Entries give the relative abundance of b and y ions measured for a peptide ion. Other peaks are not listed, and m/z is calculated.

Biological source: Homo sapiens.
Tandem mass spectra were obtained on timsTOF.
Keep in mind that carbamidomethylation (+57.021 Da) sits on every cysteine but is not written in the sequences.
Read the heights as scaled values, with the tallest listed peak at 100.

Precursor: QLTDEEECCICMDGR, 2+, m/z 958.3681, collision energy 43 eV
343.1976 54 <b3> / 478.2079 39 <y4> / 638.2385 100 <y5> / 716.3098 39 <b6> / 911.3532 38 <y7>
1071.3839 63 <y8>

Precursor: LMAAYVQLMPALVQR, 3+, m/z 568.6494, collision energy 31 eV
402.2459 80 <y3> / 515.3300 100 <y4> / 550.2694 84 <b5> / 586.3671 84 <y5> / 649.3378 10 <b6>
683.4199 80 <y6> / 777.3964 68 <b7> / 890.4805 25 <b8> / 927.5444 49 <y8>

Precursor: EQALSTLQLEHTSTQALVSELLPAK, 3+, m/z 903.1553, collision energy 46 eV
258.1085 70 <b2> / 315.2027 100 <y3> / 329.1456 87 <b3> / 428.2867 71 <y4> / 529.2617 68 <b5>
541.3708 74 <y5> / 743.3934 12 <b7> / 757.4454 54 <y7> / 797.9436 74 <y15²⁺> / 834.4154 55 <b15²⁺>
869.9340 54 <b16²⁺> / 969.5979 22 <y9> / 1039.5782 87 <y19²⁺> / 1040.6350 57 <y10> / 1090.1021 71 <y20²⁺>
1133.6180 31 <y21²⁺> / 1168.6936 76 <y11> / 1190.1602 59 <y22²⁺> / 1197.1316 84 <b22²⁺> / 1225.6787 52 <y23²⁺>
1539.7649 41 <b14>

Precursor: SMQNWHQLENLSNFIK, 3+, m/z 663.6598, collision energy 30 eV
260.1969 41 <y2> / 347.1384 38 <b3> / 407.2653 31 <y3> / 482.7585 53 <y8²⁺> / 521.3082 45 <y4>
603.3299 92 <y10²⁺> / 608.3402 61 <y5> / 647.2606 38 <b5> / 671.8593 49 <y11²⁺> / 721.4243 30 <y6>
764.8990 79 <y12²⁺> / 784.3195 6 <b6> / 821.9205 100 <y13²⁺> / 835.4672 7 <y7> / 885.9497 90 <y14²⁺>
912.3781 36 <b7> / 964.5098 72 <y8> / 1025.4622 13 <b8> / 1077.5939 32 <y9> / 1342.7114 57 <y11>

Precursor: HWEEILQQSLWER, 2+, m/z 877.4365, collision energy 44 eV
324.1455 72 <b2> / 453.1881 60 <b3> / 582.2307 57 <b4> / 690.3569 29 <y5> / 695.3148 50 <b5>
808.3988 83 <b6> / 818.4155 100 <y6> / 936.4574 43 <b7> / 946.4741 50 <y7> / 1059.5582 37 <y8>
1430.7274 10 <y11>

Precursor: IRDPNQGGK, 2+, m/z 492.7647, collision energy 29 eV
385.2194 60 <b3> / 389.2143 28 <y4> / 482.2722 35 <b4> / 596.3151 44 <b5> / 600.3100 70 <y6>
715.3369 45 <y7> / 724.3737 41 <b6> / 781.3951 100 <b7> / 838.4166 39 <b8> / 871.4380 25 <y8>

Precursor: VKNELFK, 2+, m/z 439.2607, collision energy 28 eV
294.1812 25 <y2> / 407.2653 26 <y3> / 471.2562 8 <b4> / 536.3079 21 <y4> / 584.3402 14 <b5>
650.3508 100 <y5> / 731.4086 10 <b6> / 778.4457 36 <y6>

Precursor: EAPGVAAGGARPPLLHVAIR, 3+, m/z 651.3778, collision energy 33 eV
454.2296 28 <b5> / 458.3085 9 <y4> / 525.2667 12 <b6> / 621.8933 14 <y11²⁺> / 650.4041 19 <y12²⁺>
653.3253 19 <b8> / 678.9148 40 <y13²⁺> / 679.3830 12 <b15²⁺> / 708.4515 6 <y6> / 714.4333 100 <y14²⁺>
749.9519 67 <y15²⁺> / 781.3839 15 <b10> / 797.4467 21 <b17²⁺> / 799.4861 12 <y16²⁺> / 827.9968 28 <y17²⁺>
876.5232 37 <y18²⁺> / 1015.6411 14 <y9>

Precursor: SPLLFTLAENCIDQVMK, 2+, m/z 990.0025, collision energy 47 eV
185.0921 66 <b2> / 298.1761 100 <b3> / 377.2217 8 <y3> / 411.2602 34 <b4> / 505.2803 34 <y4>
620.3073 37 <y5> / 659.3763 44 <b6> / 733.3913 32 <y6> / 772.4603 26 <b7> / 843.4975 35 <b8>
893.4219 30 <y7> / 1007.4648 30 <y8> / 1207.5446 51 <y10>

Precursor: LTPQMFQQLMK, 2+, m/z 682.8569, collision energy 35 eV
278.1533 50 <y2> / 391.2374 48 <y3> / 519.2960 62 <y4> / 571.2908 61 <b5> / 647.3545 38 <y5>
794.4229 100 <y6> / 925.4634 40 <y7> / 1053.5220 99 <y8> / 1087.5604 60 <b9> / 1150.5747 42 <y9>

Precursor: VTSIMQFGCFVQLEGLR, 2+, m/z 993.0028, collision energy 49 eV
401.2395 70 <b4> / 474.2671 66 <y4> / 532.2800 38 <b5> / 587.3511 49 <y5> / 660.3385 53 <b6>
715.4097 100 <y6> / 807.4069 8 <b7> / 814.4781 78 <y7> / 961.5466 66 <y8> / 1121.5771 47 <y9>
1178.5986 20 <y10> / 1325.6671 52 <y11> / 1453.7257 40 <y12>

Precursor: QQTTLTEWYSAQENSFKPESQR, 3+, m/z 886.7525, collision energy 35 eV
390.2096 57 <y3> / 546.7753 52 <y9²⁺> / 616.3049 43 <y5> / 802.3941 37 <b7> / 835.8921 43 <y14²⁺>
928.9318 78 <y15²⁺> / 993.4531 50 <y16²⁺> / 1043.9769 100 <y17²⁺> / 1092.5432 37 <y9> / 1100.5189 45 <y18²⁺>
1151.5367 41 <b9> / 1201.5665 69 <y20²⁺> / 1242.5693 16 <b21²⁺>

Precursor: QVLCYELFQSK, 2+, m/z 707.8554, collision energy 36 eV
228.1343 84 <b2> / 341.2183 90 <b3> / 362.2034 67 <y3> / 509.2718 70 <y4> / 622.3559 73 <y5>
751.3985 55 <y6> / 906.4390 100 <b7> / 914.4618 35 <y7> / 1074.4924 9 <y8> / 1187.5765 73 <y9>

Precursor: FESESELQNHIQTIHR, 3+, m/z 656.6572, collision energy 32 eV
277.1183 66 <b2> / 312.1779 81 <y2> / 364.1503 48 <b3> / 526.3096 69 <y4> / 654.3682 45 <y5>
694.8733 100 <y11²⁺> / 738.3893 47 <y12²⁺> / 846.4266 27 <y14²⁺>